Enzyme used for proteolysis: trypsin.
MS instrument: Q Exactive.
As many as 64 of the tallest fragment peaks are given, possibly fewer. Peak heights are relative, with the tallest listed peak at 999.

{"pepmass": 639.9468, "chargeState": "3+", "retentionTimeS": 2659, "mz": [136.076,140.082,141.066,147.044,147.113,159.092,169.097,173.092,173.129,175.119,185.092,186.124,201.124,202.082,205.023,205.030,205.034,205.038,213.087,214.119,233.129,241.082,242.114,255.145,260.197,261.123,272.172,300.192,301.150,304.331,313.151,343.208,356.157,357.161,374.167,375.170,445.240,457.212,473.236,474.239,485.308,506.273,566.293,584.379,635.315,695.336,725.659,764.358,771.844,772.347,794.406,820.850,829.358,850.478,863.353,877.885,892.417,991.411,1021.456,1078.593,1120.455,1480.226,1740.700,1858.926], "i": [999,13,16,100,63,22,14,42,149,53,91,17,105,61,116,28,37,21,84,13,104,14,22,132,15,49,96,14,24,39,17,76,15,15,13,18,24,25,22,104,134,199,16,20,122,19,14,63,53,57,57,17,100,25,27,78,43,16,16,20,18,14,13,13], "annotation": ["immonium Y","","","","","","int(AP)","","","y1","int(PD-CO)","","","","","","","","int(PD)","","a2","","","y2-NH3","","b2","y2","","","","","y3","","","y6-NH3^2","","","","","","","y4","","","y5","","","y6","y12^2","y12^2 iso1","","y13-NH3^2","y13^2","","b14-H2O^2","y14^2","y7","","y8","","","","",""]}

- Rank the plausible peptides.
  YPDSDRYEQEEYAPR [confident]

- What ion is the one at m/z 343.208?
  m/z 343.208: y3, the last 3 residues (APR), charge 1+.